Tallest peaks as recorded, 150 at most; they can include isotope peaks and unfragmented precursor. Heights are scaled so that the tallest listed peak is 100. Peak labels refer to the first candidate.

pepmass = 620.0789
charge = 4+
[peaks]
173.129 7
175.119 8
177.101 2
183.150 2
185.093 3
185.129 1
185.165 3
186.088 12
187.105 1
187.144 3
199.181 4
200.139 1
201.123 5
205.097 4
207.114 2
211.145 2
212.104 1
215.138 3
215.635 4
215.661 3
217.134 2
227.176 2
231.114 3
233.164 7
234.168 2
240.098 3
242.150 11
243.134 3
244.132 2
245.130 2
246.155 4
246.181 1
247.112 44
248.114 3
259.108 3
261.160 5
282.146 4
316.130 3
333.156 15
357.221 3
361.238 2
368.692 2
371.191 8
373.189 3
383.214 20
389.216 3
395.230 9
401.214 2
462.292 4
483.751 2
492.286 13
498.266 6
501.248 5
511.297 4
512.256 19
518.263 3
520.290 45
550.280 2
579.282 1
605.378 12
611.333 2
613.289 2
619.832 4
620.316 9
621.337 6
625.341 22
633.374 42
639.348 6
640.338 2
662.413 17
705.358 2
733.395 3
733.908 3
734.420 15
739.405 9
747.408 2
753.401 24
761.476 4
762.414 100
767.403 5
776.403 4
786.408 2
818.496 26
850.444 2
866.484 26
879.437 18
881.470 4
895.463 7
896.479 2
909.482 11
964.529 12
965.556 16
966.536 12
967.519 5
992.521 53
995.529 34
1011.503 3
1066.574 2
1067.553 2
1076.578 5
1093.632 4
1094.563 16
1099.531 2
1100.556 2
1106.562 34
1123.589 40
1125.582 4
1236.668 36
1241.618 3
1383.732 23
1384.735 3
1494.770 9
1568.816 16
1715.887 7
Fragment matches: 175.119 [y1 +R], 246.155 [y2 +A], 383.214 [y3 +H], 512.256 [y4 +E], 625.341 [y5 +L], 753.401 [y6 +Q], 866.484 [y7 +L], 995.529 [y8 +E], 498.266 [y8^2], 1123.589 [y9 +Q], 1236.668 [y10 +L], 1383.732 [y11 +F], 1568.816 [y13 +GQ], 1715.887 [y14 +F], 357.221 [b3 +RLS], 520.290 [b4 +Y], 633.374 [b5 +L], 762.414 [b6 +E], 909.482 [b7 +F], 483.751 [b8^2 +G], 1094.563 [b9 +Q], 1241.618 [b10 +F], 368.692 [y6-NH3^2], 1106.562 [y9-NH3], 1494.770 [y12-NH3], 776.403 [y13-NH3^2], 605.378 [a5], 734.420 [a6], 1066.574 [a9], 173.129 [int(LS-CO)], 177.101 [int(FG-CO)], 186.088 [int(GQ)], 201.123 [int(LS)], 205.097 [int(FG)], 215.138 [int(LE-CO)], 233.164 [int(FL-CO)], 242.150 [int(LQ)], 243.134 [int(LE)], 261.160 [int(FL)], 333.156 [int(FGQ)], 371.191 [int(LQE)], 389.216 [int(QFL)], 518.263 [int(FLQE)], 234.168 [int(FL-CO)+i], 1384.735 [y11+i]
Putative peptide: RLSYLEFGQFLQELQLEHAR (very high)
Modifications: none
Bonds covered: 17 of 19
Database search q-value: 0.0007
Neutral mass: 2476.286 Da
Order not fixed by the main ion series: R1-S3

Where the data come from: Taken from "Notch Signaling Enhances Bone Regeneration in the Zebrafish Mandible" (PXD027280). Material from Danio rerio was analysed. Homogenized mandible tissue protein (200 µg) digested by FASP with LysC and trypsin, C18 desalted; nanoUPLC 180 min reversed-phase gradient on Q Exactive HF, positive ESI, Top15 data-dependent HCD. Experimental condition: material: regenerating mandible tissue. The sample was digested using trypsin. The instrument used was Q Exactive HF. Fragments with a clear isotope pattern were recalculated as singly charged ions.